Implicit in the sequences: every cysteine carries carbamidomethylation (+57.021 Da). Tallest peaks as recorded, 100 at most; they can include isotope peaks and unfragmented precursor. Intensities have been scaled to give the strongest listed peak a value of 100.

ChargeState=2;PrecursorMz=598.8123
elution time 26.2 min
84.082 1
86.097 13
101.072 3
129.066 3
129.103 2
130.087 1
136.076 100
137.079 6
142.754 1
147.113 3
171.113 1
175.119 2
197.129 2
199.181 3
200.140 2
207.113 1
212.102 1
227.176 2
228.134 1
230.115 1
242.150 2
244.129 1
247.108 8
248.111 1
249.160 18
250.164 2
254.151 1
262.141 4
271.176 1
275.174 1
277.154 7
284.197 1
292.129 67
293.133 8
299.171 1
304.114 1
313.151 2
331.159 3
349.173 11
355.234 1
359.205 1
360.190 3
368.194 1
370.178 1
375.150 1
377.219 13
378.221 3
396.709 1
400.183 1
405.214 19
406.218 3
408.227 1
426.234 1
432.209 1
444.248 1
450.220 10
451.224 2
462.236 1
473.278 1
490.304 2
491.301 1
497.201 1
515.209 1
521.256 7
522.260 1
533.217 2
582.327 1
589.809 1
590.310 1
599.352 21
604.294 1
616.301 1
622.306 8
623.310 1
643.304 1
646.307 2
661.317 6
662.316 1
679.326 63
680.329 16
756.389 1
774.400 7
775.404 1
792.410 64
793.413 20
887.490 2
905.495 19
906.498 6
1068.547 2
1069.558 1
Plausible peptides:
1. GAYIIGTATSDK | high, 99%
Modified residues: none | Molecular formula: C52H85N13O19 | Precursor mass error: +1.3 ppm | Share of listed intensity explained: 89% | Bonds covered: 10 of 11 | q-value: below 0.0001 | Precursor neutral mass: 1195.610 Da | Residues the ladder does not order: G1-A2
Interpreted peaks: immonium K-NH3 = 84.082, immonium L/I = 86.097, a2 = 101.072, b2 = 129.066, y1-H2O = 129.103, y1-NH3 = 130.087, immonium Y = 136.076, immonium Y isotope = 137.079, y1 = 147.113, internal IG = 171.113, internal II-CO = 199.181, internal GTA-H2O = 212.102, internal II = 227.176, internal GTA = 230.115, y2-H2O = 244.129, internal YI-CO = 249.160, internal YI-CO isotope = 250.164, y2 = 262.141, internal YI = 277.154, internal IIG = 284.197, b3 = 292.129, b3 isotope = 293.133, internal TSD = 304.114, y3-H2O = 331.159, y3 = 349.173, internal ATSD = 375.150, a4 = 377.219, a4 isotope = 378.221, y8++ = 396.709, b4 = 405.214, b4 isotope = 406.218, y4-H2O = 432.209, y9-H2O++ = 444.248, y4 = 450.220, y4 isotope = 451.224, y5 = 521.256, y5 isotope = 522.260, p-H2O++ = 589.809, p-H2O++ isotope = 590.310, y6-H2O = 604.294, y6 = 622.306, y6 isotope = 623.310, y7-H2O = 661.317, y7-H2O isotope = 662.316, y7 = 679.326, y7 isotope = 680.329, y8-H2O = 774.400, y8-H2O isotope = 775.404, y8 = 792.410, y8 isotope = 793.413, y9-H2O = 887.490, y9 = 905.495, y9 isotope = 906.498

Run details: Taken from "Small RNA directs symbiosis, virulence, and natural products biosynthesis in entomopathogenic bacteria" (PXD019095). This one is from Photorhabdus laumondii. The digestion used trypsin. Spectra were acquired on Q Exactive.